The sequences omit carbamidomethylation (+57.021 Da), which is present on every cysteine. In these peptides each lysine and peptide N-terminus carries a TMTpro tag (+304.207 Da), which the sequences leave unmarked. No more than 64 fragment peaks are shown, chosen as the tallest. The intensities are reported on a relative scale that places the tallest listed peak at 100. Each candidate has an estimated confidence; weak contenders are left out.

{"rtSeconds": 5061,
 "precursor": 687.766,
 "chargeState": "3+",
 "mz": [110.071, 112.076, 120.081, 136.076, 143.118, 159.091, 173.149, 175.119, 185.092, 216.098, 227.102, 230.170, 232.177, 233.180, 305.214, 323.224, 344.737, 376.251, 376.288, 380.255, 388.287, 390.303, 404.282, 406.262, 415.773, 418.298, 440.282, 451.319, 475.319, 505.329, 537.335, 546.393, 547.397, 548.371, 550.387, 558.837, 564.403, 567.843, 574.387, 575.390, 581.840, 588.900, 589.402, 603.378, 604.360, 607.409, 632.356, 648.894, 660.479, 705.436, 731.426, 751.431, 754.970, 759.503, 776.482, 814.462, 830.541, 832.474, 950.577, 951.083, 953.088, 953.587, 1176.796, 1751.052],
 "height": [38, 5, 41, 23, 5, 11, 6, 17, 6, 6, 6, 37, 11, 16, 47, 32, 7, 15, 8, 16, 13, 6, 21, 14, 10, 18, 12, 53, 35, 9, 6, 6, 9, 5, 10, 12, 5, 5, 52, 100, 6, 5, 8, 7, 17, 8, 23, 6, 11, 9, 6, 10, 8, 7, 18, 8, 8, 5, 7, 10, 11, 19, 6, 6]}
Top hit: ALDFIASKGVK (99%)
Chemical formula: C77[13C]21H164N16[15N]6O24
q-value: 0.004
Identified fragments: 120.081: imm F, 305.214: whole tag, 376.251: b1, 451.319: y1, 550.387: y2, 589.402: y3-H2O, 604.360: b3, 607.409: y3, 751.431: b4

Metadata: The specimen is from Homo sapiens. The enzyme used for digestion was trypsin. MS2 spectra: HCD, acquired on Orbitrap Exploris 480.